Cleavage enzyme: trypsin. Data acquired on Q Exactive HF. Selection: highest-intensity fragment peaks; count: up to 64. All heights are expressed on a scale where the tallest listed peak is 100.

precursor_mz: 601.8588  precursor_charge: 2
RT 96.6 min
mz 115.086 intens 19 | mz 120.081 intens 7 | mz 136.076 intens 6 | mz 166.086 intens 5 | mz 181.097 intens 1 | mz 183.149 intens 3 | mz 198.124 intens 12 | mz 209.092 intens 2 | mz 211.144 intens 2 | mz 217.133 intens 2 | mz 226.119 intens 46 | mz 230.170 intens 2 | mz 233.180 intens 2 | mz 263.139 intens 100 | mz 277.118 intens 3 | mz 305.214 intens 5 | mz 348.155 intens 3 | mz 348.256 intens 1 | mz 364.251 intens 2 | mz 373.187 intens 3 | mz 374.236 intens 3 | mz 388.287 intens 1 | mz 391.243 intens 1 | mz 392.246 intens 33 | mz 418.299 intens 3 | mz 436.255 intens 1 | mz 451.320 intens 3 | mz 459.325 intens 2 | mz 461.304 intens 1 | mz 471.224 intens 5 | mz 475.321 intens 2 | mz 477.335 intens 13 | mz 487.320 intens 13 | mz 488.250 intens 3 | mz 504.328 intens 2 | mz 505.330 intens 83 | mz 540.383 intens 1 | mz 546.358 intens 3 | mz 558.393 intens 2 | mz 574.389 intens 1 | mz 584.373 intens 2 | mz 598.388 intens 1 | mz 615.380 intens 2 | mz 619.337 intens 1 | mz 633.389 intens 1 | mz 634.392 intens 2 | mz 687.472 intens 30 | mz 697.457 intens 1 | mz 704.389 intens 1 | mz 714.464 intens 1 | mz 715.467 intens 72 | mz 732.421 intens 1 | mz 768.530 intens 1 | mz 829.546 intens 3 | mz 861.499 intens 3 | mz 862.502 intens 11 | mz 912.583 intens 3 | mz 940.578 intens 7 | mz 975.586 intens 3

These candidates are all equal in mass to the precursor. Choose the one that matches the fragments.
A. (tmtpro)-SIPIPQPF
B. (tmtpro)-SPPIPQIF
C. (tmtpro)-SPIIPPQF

A fits best. The number of matched b and y ions is 7 for A, 2 for B and 4 for C.

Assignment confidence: fairly confident, 95%
Matched peaks: imm F at 120.081 | y1 at 166.086 | int(IP-CO) at 183.149 | int(PQ-CO) at 198.124 | int(IP) at 211.144 | int(PQ) at 226.119 | y2 at 263.139 | whole tag at 305.214 | a1 at 364.251 | y3-H2O at 373.187 | b1 at 392.246 | int(PIPQ) at 436.255 | y4-NH3 at 471.224 | a2 at 477.335 | b2-H2O at 487.320 | y4 at 488.250 | b2 at 505.330 | a3 at 574.389 | b3-H2O at 584.373 | a4 at 687.472 | b4-H2O at 697.457 | b4 at 715.467 | a6 at 912.583 | b6 at 940.578